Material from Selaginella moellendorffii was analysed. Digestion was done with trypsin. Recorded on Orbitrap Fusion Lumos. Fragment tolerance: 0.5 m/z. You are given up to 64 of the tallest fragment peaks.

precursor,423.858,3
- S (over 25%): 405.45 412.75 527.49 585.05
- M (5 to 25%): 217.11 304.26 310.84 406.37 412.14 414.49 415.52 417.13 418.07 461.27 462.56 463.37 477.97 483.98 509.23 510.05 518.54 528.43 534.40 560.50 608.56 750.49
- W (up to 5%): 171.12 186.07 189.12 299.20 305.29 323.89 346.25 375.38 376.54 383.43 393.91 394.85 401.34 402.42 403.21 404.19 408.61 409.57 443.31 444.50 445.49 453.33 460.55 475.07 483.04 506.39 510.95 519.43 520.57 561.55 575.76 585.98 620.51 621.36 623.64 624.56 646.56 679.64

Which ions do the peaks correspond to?
y2 (304.26), y5 (646.56), y5 2+ (323.89), y6 2+ (405.45), y8 2+ (527.49), y9 2+ (585.05), b2 (217.11), b3 (346.25), b4 (461.27), b8 2+ (483.98), y4 or y8-H2O 2+ (518.54)

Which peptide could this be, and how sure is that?
* TDEDYKVDER, probability 0.99

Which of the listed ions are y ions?
y2, y5, y6, y8 and y9.

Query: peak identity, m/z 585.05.
m/z 585.05 is identified as y9 2+, representing the last 9 residues (DEDYKVDER), charge 2+.

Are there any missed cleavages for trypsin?
The chain stayed uncut after K6, which makes 1.

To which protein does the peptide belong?
AMP-dependent synthetase/ligase domain-containing protein (SELMODRAFT_97046, D8RNG6), residues 532 to 541 (shared; other genes: 1).